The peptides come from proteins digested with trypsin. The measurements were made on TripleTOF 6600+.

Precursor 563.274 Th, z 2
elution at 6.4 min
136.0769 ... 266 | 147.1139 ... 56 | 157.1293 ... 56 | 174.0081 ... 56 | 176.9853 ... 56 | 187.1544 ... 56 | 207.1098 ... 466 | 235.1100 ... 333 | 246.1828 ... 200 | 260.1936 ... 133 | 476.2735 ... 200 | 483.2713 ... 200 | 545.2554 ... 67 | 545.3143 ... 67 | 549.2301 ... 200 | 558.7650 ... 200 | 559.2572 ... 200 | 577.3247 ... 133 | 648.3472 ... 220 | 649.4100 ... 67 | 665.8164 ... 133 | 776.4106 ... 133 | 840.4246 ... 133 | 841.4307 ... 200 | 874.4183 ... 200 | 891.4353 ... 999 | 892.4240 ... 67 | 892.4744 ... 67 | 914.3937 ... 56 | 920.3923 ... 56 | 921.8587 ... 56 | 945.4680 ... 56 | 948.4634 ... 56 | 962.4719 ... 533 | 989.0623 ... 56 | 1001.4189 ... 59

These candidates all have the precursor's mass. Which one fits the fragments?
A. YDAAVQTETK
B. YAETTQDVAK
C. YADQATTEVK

Result: C, YADQATTEVK.

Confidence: 99%
Identified fragments:
136.0769: imm Y
147.1139: y1+
207.1098: a2+
235.1100: b2+
246.1828: y2+
476.2735: y4+
549.2301: b5+
577.3247: y5+
648.3472: y6+
776.4106: y7+
874.4183: y8-NH3+
891.4353: y8+
945.4680: y9-NH3+
962.4719: y9+